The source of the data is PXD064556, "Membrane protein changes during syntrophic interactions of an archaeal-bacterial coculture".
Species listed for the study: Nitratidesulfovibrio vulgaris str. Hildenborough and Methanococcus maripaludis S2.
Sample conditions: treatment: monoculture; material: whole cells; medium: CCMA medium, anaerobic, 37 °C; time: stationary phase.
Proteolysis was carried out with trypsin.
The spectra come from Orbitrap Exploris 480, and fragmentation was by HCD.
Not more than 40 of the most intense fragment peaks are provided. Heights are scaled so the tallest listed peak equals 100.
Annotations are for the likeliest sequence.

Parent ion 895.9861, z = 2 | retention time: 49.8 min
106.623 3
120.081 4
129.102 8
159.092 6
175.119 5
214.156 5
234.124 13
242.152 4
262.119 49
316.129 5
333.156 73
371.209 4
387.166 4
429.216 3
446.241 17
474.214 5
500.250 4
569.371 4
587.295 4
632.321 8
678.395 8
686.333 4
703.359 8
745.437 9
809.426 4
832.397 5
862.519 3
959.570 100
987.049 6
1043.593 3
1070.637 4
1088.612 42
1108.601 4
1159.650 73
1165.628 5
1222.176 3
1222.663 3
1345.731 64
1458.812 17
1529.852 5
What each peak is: 175.119: y1, 678.395: y5, 862.519: y7, 959.570: y8, 1088.612: y9, 1159.650: y10, 1345.731: y11, 1458.812: y12, 1529.852: y13, 262.119: b2, 333.156: b3, 446.241: b4, 632.321: b5, 703.359: b6, 832.397: b7, 316.129: b3-NH3, 429.216: b4-NH3, 686.333: b6-NH3, 234.124: a2, 371.209: int ALW, 387.166: int WAE, 500.250: int LWAE, 120.081: F immonium, 159.092: W immonium
Putative IDs:
1. NFALWAEPAIYNIIR (prob. 99%)
Modified residues: none
Formula: C86H127N21O21
Calculated mass: 1789.9515 Da
Precursor mass error: +3.4 ppm
Bond coverage: 9 of 14
Neutral mass: 1789.958 Da
Order not fixed by the main ion series: N1-F2, A9-I10, Y11-I14